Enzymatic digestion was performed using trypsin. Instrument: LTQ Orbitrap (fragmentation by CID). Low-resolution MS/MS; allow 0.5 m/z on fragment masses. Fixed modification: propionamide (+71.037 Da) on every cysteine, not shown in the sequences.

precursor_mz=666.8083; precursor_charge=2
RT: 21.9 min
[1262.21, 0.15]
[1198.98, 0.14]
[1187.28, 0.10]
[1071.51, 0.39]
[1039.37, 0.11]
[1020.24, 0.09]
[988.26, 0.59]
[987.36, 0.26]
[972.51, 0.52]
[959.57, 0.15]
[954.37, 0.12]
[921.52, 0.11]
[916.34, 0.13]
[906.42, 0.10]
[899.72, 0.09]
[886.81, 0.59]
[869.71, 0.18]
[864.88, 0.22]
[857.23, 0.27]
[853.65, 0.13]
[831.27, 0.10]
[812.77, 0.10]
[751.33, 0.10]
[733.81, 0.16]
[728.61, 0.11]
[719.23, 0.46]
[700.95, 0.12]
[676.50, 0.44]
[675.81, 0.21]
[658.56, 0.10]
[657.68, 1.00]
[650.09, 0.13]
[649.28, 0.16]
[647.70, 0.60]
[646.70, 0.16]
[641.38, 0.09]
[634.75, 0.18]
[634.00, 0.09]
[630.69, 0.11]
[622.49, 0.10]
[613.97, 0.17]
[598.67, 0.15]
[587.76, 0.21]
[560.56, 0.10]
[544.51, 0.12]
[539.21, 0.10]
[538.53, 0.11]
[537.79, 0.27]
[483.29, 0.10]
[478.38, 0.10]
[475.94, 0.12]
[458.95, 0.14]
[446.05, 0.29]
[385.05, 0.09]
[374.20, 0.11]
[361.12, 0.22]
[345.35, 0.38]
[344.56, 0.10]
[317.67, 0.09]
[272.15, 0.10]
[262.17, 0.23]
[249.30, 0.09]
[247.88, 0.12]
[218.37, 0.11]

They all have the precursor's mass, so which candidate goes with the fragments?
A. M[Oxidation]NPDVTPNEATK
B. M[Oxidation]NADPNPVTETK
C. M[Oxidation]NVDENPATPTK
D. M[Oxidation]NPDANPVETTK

C

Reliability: 99%
Ion assignments:
y2	247.88
y3	345.35
y4	446.05
y8	857.23
y9	972.51
y10	1071.51
b2	262.17
b3	361.12
b6	719.23
b9	988.26
y9-H2O	954.37
parent-H2O 2+	657.68